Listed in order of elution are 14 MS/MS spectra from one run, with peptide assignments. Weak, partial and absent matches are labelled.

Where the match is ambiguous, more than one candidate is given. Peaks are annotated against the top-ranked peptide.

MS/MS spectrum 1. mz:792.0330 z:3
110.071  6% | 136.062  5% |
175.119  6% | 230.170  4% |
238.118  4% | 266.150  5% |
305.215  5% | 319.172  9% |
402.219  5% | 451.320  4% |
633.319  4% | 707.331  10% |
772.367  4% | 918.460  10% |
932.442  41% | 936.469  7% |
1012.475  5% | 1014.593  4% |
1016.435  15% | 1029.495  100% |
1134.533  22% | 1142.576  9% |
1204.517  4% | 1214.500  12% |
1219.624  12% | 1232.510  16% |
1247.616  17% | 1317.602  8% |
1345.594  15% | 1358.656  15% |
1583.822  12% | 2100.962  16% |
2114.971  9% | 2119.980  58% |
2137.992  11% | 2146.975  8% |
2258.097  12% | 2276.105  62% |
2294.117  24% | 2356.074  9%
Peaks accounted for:
1029.495 → y10
932.442 → y9
1134.533 → b8-H3PO4
1247.616 → b9-H3PO4
1232.510 → b8
1358.656 → y13
1016.435 → b6
1345.594 → b9
1214.500 → b8-H2O
707.331 → y7
918.460 → b6-H3PO4
1142.576 → y11
319.172 → y3
1317.602 → a9
175.119 → y1
402.219 → b5-H3PO4++
1012.475 → y10-NH3
305.215 → whole tag
1204.517 → a8
772.367 → b4
Putative IDs:
* [TMTpro]-GS[Phospho]RSEDSELPPQTASEGSR, tentative
* [TMTpro]-GSRS[Phospho]EDSELPPQTASEGSR, tentative
Organism: Rattus norvegicus

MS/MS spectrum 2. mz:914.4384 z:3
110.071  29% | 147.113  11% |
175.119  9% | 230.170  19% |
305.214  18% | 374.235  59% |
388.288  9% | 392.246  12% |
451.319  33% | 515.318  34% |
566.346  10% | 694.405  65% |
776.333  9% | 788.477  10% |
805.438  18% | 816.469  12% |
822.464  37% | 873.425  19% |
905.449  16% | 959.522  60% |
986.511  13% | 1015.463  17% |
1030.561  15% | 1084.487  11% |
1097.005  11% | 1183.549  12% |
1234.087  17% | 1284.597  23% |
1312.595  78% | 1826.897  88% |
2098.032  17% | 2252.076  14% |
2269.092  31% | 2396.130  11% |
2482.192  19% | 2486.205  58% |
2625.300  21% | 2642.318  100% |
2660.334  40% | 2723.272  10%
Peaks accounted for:
694.405 → y4
959.522 → y6
822.464 → y5
451.319 → y1
110.071 → H immonium
873.425 → b6-H3PO4
305.214 → whole tag
805.438 → y5-NH3
1030.561 → y7
2252.076 → y18-H3PO4
986.511 → b7-H3PO4
392.246 → b1
1084.487 → b7
1097.005 → b18-H3PO4++
566.346 → y2
Putative IDs:
* [TMTpro]-SPGS[Phospho]EEIQNQEQAHQGADK[TMTpro], tentative
* [TMTpro]-S[Phospho]PGSEEIQNQEQAHQGADK[TMTpro], tentative
Organism: Rattus norvegicus

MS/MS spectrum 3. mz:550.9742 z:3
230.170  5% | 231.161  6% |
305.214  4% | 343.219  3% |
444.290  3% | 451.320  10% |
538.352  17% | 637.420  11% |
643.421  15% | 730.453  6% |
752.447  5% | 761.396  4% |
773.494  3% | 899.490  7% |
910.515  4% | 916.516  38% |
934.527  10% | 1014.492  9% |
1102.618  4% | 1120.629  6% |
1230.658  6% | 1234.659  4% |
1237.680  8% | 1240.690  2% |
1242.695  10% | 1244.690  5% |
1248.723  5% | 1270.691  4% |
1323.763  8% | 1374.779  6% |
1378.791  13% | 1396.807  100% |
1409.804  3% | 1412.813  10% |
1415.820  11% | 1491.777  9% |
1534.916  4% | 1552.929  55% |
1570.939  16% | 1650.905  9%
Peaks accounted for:
916.516 → b6-H3PO4
538.352 → y2
643.421 → b3-H3PO4
637.420 → y3
451.320 → y1
1650.905 → precursor
1014.492 → b6
730.453 → b4-H3PO4
231.161 → b1++
752.447 → y4
1102.618 → b8-H3PO4
305.214 → whole tag
910.515 → y6
Putative IDs:
* [TMTpro]-RLS[Phospho]SADVSK[TMTpro], good
* [TMTpro]-RLSS[Phospho]ADVSK[TMTpro], speculative
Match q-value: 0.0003; Organism: Rattus norvegicus

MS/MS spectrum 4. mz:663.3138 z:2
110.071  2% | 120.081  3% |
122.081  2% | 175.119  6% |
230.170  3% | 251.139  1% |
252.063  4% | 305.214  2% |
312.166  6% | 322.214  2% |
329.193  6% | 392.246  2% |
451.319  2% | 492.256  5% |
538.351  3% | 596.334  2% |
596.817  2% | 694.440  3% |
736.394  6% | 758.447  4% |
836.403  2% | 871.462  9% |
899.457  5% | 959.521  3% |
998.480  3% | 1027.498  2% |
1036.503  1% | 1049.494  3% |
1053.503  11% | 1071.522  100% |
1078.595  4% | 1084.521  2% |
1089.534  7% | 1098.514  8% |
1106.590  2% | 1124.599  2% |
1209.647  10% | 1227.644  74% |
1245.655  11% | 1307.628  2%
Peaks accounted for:
329.193 → y3
736.394 → b5-H3PO4
312.166 → y3-NH3
175.119 → y1
899.457 → b6-H3PO4
492.256 → y4
120.081 → F immonium
596.334 → b3
836.403 → y8-H3PO4
392.246 → b1
305.214 → whole tag
Putative IDs:
* [TMTpro]-SGFGT[Phospho]YPGR, good
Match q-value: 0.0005; Organism: Rattus norvegicus

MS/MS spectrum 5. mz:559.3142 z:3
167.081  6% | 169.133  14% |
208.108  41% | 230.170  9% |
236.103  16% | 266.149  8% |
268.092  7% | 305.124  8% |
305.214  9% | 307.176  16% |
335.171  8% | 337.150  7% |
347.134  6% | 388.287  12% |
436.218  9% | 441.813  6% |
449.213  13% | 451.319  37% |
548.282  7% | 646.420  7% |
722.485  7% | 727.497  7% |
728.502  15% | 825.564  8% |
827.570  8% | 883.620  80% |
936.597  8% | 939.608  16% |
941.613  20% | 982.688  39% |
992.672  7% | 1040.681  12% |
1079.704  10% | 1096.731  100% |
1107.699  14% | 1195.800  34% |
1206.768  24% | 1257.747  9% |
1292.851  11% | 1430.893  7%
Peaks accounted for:
1096.731 → y4
883.620 → y2
982.688 → y3
451.319 → y1
1195.800 → y5
1292.851 → y6
1079.704 → y4-NH3
305.214 → whole tag
646.420 → internal-NVK[TMTpro]
Putative IDs:
* [Acetyl]-SSS[Phospho]PVNVK[TMTpro]K[TMTpro], tentative
* [Acetyl]-S[Phospho]SSPVNVK[TMTpro]K[TMTpro], speculative
* [Acetyl]-SS[Phospho]SPVNVK[TMTpro]K[TMTpro], speculative
Organism: Rattus norvegicus

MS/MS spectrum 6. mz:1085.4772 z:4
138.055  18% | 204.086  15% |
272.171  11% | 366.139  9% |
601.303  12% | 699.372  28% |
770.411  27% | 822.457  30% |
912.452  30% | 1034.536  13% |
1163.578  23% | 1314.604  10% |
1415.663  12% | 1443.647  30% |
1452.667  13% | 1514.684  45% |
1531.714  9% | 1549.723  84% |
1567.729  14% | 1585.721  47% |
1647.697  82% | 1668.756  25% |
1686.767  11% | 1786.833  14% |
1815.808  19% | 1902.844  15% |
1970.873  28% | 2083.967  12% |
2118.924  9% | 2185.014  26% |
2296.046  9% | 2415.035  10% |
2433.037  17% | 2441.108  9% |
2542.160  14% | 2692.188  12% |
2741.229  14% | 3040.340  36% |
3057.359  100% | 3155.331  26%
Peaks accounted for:
1549.723 → y15-H3PO4
1647.697 → y15
1585.721 → b13
1514.684 → b12
912.452 → y8
1443.647 → b11
699.372 → b4
770.411 → b5
1668.756 → b14-H2O
1815.808 → b15
2433.037 → b22-H2O
1902.844 → b16
1452.667 → y14-H3PO4
2692.188 → b24
601.303 → y5
272.171 → y2
1686.767 → b14
1314.604 → b10
2118.924 → b18
Putative IDs:
* [TMTpro]-EGAHAPC[Carbamidomethyl]ASEEAATESSESGSTLQPPSADST[Phospho]PDVNQSPR, tentative
* [TMTpro]-EGAHAPC[Carbamidomethyl]ASEEAATESSESGSTLQPPSADS[Phospho]TPDVNQSPR, speculative
* [TMTpro]-EGAHAPC[Carbamidomethyl]ASEEAATESSESGSTLQPPS[Phospho]ADSTPDVNQSPR, speculative
Organism: Rattus norvegicus

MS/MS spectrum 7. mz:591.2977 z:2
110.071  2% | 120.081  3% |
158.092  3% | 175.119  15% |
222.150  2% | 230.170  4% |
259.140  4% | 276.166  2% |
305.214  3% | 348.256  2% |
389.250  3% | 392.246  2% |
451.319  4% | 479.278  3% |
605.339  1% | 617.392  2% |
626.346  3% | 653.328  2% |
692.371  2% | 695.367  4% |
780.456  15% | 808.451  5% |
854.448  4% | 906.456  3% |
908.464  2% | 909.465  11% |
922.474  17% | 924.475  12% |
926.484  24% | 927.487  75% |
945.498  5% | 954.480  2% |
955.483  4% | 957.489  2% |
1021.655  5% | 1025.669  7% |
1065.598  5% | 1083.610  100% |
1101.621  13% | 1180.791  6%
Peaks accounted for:
175.119 → y1
808.451 → b5-H3PO4
695.367 → b4-H3PO4
259.140 → y2-NH3
305.214 → whole tag
389.250 → y3
158.092 → y1-NH3
626.346 → b3
120.081 → F immonium
479.278 → b2
276.166 → y2
392.246 → b1
692.371 → y6-H3PO4
605.339 → y5-H3PO4
Putative IDs:
* [TMTpro]-SSFS[Phospho]ITR, good

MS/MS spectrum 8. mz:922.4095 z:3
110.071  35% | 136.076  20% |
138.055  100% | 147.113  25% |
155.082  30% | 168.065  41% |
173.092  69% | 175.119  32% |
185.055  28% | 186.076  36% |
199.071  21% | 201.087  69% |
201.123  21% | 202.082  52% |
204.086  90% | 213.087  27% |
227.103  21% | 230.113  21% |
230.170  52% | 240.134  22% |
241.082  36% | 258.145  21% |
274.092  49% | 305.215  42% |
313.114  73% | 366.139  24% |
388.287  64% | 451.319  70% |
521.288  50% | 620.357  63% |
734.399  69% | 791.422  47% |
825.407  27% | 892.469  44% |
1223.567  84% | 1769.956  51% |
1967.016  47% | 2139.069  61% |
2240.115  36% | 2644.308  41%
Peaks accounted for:
1223.567 → b9
734.399 → b4
620.357 → b3
2139.069 → b15-H3PO4
202.082 → y2-H3PO4
521.288 → b2
1967.016 → b13-H3PO4
791.422 → b5
892.469 → b6
305.215 → whole tag
2240.115 → b16-H3PO4
Putative IDs:
* [TMTpro]-SEVNGTSEDIK[TMTpro]S[Phospho]EGDTQS[Phospho]N, good
* [TMTpro]-SEVNGTSEDIK[TMTpro]SEGDT[Phospho]QS[Phospho]N, speculative
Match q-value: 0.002; Organism: Rattus norvegicus

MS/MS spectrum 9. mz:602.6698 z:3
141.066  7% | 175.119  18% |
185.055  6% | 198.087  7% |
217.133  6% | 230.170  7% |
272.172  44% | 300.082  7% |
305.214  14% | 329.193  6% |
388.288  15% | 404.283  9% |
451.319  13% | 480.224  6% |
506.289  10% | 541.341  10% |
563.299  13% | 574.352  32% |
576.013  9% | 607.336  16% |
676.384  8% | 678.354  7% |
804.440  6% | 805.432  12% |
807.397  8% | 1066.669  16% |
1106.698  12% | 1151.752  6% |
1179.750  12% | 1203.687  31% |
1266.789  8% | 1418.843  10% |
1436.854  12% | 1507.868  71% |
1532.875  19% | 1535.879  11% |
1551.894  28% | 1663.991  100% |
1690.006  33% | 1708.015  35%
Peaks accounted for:
272.172 → y2
175.119 → y1
1066.669 → b7
305.214 → whole tag
1436.854 → b11-H3PO4
1179.750 → b8
541.341 → b2-NH3
1266.789 → b9
1151.752 → a8
Putative IDs:
* [TMTpro]-RPPVVVNLSTS[Phospho]PR, good

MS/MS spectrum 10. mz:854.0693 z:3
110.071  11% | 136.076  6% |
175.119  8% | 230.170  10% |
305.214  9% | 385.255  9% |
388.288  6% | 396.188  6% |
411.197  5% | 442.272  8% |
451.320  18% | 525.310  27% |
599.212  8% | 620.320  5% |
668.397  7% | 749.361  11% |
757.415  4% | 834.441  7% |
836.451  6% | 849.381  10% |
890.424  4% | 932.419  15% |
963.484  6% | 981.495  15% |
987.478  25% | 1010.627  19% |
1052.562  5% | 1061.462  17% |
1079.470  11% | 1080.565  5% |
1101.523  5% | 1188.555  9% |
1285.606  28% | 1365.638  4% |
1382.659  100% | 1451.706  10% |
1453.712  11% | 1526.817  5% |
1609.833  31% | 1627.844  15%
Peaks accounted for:
1382.659 → y11
1285.606 → y10
525.310 → b2-H3PO4
987.478 → y7
1061.462 → b6-H2O
932.419 → b5-H2O
981.495 → b6-H3PO4
110.071 → H immonium
1079.470 → b6
849.381 → b4
305.214 → whole tag
1188.555 → y9
442.272 → b1
175.119 → y1
396.188 → internal-PPSN
1101.523 → y8
1080.565 → b7-H3PO4
890.424 → y6
1365.638 → y11-NH3
Putative IDs:
* [TMTpro]-HT[Phospho]PETEVPPSNPWQNWTR, firm
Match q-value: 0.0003

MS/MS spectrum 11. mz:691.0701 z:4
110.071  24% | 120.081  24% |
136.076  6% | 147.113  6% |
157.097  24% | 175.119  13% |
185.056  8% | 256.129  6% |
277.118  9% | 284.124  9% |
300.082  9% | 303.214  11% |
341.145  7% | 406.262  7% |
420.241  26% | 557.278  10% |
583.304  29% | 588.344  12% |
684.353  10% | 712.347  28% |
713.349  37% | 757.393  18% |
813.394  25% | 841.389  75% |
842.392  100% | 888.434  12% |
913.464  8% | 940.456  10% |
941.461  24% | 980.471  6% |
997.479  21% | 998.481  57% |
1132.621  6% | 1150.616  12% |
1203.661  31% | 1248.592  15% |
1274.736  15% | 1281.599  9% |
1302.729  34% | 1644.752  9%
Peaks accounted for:
110.071 → H immonium
997.479 → b16-H3PO4++
757.393 → y7
1248.592 → b9-H3PO4
175.119 → y1
888.434 → y8
557.278 → y5
Putative IDs:
* [TMTpro]-GELHS[Phospho]GSLT[Phospho]PTESIMSLGTHSR, tentative
* [TMTpro]-GELHS[Phospho]GS[Phospho]LTPTESIMSLGTHSR, speculative
* [TMTpro]-GELHSGS[Phospho]LT[Phospho]PTESIMSLGTHSR, speculative
* [TMTpro]-GELHS[Phospho]GSLTPTES[Phospho]IMSLGTHSR, speculative

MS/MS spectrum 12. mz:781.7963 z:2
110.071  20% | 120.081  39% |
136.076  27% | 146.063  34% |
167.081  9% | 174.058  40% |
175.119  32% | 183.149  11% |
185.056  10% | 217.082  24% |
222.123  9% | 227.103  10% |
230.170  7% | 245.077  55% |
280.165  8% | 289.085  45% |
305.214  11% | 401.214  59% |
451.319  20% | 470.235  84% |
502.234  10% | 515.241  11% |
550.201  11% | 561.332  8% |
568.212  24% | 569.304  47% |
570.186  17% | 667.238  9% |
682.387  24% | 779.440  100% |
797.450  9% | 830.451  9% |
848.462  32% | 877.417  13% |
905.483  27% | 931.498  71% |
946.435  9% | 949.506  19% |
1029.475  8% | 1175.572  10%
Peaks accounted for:
779.440 → y7-H3PO4
470.235 → y4-H3PO4
401.214 → y3
245.077 → internal-DE
569.304 → y5-H3PO4
289.085 → b2
174.058 → b1
146.063 → a1
175.119 → y1
568.212 → y4
217.082 → internal-DE-CO
682.387 → y6-H3PO4
877.417 → y7
550.201 → y4-H2O
227.103 → internal-PE
946.435 → y8-H3PO4
Putative IDs:
* [Acetyl]-MDETS[Phospho]PLVS[Phospho]PER, good
Organism: Rattus norvegicus

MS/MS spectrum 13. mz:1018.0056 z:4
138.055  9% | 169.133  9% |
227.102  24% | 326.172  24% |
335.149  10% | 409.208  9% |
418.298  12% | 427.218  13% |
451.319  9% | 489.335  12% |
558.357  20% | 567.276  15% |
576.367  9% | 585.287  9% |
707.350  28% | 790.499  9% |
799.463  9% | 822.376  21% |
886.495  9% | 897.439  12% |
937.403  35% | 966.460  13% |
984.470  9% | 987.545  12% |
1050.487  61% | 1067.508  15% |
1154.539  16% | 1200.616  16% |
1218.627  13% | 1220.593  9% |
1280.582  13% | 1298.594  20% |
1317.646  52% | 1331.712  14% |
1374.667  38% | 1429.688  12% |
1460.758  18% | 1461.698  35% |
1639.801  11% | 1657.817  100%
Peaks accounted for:
1050.487 → y9
1317.646 → y12
1374.667 → y13
937.403 → y8
1461.698 → y14
707.350 → y6
227.102 → internal-PE
326.172 → internal-PEV
822.376 → y7
1298.594 → b11-H2O
558.357 → b3-H3PO4
1460.758 → b13-H3PO4
1154.539 → b9-H2O
1067.508 → b8-H2O
1331.712 → b12-H3PO4
1218.627 → b11-H3PO4
966.460 → b7-H2O
427.218 → internal-PEVT
1429.688 → b12
489.335 → b2
987.545 → b8-H3PO4
418.298 → b1
897.439 → b6
1639.801 → b14-H2O
335.149 → y2
1220.593 → y11
886.495 → b7-H3PO4
585.287 → internal-PEVTSA
799.463 → b6-H3PO4
984.470 → b7
Putative IDs:
* [TMTpro]-LAS[Phospho]PSGSTSSGLEVVAPEVTSAPVSGPGILDDSATIC[Carbamidomethyl]R, tentative
* [TMTpro]-LASPS[Phospho]GSTSSGLEVVAPEVTSAPVSGPGILDDSATIC[Carbamidomethyl]R, tentative

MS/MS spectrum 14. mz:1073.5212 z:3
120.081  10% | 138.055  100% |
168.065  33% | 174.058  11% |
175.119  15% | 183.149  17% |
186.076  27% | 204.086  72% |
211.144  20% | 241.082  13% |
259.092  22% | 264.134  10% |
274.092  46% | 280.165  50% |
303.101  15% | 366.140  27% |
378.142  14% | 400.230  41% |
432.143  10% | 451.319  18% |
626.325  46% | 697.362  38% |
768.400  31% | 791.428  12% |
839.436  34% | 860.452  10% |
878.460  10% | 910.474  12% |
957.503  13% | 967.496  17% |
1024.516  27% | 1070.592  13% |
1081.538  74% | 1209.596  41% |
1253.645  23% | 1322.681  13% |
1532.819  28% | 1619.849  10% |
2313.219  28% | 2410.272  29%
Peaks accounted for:
1081.538 → y13
626.325 → y6
400.230 → y4
1209.596 → y14
697.362 → y7
839.436 → y9
768.400 → y8
2410.272 → y26
1532.819 → y17
2313.219 → y25
1024.516 → y12
259.092 → internal-EE
211.144 → internal-PL
183.149 → internal-PL-CO
967.496 → y11
175.119 → y1
303.101 → b2
378.142 → internal-PLS[Phospho]
241.082 → internal-EE-H2O
1322.681 → y15
910.474 → y10
174.058 → b1
1619.849 → y18
432.143 → b3
Putative IDs:
* [Acetyl]-MEEPLS[Phospho]PPPESGLLSPLLQGGGAAAAPEPGAR, good
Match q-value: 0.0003; Organism: Rattus norvegicus

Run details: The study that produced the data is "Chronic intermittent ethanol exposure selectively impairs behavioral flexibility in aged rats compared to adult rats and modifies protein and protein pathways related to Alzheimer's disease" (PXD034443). Taxonomy: Rattus norvegicus. Sample conditions: material: hippocampus; time: young adult (8 weeks old at start); extract: phosphopeptide enrichment; tmt mix: ethanol gavage and water gavage rats; fraction: 3. enzyme=trypsin. Mass spectrometer: Q Exactive HF.